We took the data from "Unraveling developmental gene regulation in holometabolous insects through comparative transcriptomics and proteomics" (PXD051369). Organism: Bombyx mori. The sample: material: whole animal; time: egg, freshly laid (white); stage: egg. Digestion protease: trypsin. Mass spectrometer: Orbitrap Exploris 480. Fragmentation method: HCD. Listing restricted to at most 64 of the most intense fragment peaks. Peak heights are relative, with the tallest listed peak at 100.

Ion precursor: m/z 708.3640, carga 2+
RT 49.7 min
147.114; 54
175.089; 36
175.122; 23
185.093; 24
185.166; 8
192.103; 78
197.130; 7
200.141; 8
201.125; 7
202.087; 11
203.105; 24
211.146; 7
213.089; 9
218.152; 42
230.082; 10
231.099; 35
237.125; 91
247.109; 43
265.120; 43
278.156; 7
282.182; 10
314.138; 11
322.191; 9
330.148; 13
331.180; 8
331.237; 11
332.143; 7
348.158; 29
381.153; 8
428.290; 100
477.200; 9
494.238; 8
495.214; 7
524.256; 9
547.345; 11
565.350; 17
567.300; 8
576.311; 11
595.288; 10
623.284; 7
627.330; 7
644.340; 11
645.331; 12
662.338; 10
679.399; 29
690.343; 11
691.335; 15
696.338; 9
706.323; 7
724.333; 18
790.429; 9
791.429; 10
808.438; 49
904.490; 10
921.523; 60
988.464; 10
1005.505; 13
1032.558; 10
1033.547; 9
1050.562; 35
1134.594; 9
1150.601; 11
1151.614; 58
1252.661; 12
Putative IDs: {"YTTELENHPLAK": "confident, 99%"}
Formula: C63H98N16O21 | Mass error: +3.0 ppm | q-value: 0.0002 | Residues the ladder does not order: none
Fragment annotation:
147.114; 54 y1
175.089; 36 ?
175.122; 23 ?
185.093; 24 internal TT-H2O
185.166; 8 ?
192.103; 78 ?
197.130; 7 ?
200.141; 8 y2-H2O
201.125; 7 y2-NH3
202.087; 11 ?
203.105; 24 internal TT
211.146; 7 internal PL
213.089; 9 internal TE-H2O
218.152; 42 y2
230.082; 10 ?
231.099; 35 internal TE
237.125; 91 a2
247.109; 43 b2-H2O
265.120; 43 b2
278.156; 7 ?
282.182; 10 internal PLA
314.138; 11 ?
322.191; 9 ?
330.148; 13 ?
331.180; 8 ?
331.237; 11 y3
332.143; 7 ?
348.158; 29 b3-H2O
381.153; 8 internal ENH
428.290; 100 y4
477.200; 9 b4-H2O
494.238; 8 internal LENH
495.214; 7 b4
524.256; 9 ?
547.345; 11 ?
565.350; 17 y5
567.300; 8 y10-H2O++
576.311; 11 y10++
595.288; 10 ?
623.284; 7 ?
627.330; 7 ?
644.340; 11 ?
645.331; 12 ?
662.338; 10 ?
679.399; 29 y6
690.343; 11 ?
691.335; 15 ?
696.338; 9 ?
706.323; 7 ?
724.333; 18 ?
790.429; 9 y7-H2O
791.429; 10 ?
808.438; 49 y7
904.490; 10 y8-NH3
921.523; 60 y8
988.464; 10 ?
1005.505; 13 ?
1032.558; 10 y9-H2O
1033.547; 9 y9-NH3
1050.562; 35 y9
1134.594; 9 y10-NH3
1150.601; 11 ?
1151.614; 58 y10
1252.661; 12 y11